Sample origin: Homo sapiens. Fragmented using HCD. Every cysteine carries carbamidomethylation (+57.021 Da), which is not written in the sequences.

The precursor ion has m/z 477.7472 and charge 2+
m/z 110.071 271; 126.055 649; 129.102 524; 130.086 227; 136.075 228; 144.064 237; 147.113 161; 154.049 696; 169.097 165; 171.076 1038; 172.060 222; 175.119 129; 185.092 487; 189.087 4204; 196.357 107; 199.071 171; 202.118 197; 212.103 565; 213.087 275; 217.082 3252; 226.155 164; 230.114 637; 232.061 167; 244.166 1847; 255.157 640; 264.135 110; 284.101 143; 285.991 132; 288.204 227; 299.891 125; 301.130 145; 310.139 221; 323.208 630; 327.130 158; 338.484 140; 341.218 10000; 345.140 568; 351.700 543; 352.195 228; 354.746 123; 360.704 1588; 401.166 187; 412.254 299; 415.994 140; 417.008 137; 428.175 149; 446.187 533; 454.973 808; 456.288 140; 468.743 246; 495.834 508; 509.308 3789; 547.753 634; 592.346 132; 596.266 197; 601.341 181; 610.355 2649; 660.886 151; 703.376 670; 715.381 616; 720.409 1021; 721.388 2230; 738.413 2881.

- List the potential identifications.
  1. SEQTPAPPK, high

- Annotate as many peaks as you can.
  129.102 (y1-H2O+), 130.086 (y1-NH3+), 147.113 (y1+), 169.097 (internal PA), 189.087 (a2+), 199.071 (b2-H2O+), 202.118 (internal QT-CO), 212.103 (internal QT-H2O), 217.082 (b2+), 226.155 (y2-H2O+), 230.114 (internal QT), 244.166 (y2+), 255.157 (y5++), 323.208 (y3-H2O+), 327.130 (b3-H2O+), 341.218 (y3+), 345.140 (b3+), 360.704 (y7-H2O++), 412.254 (y4+), 428.175 (b4-H2O+), 446.187 (b4+), 468.743 (precursor-H2O++), 509.308 (y5+), 592.346 (y6-H2O+), 596.266 (b6-H2O+), 610.355 (y6+), 720.409 (y7-H2O+), 721.388 (y7-NH3+), 738.413 (y7+)

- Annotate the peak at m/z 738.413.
  The m/z 738.413 peak is y7+, meaning the last 7 residues (QTPAPPK), charge 1+.

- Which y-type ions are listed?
  y1, y2, y3, y4, y5, y6 and y7.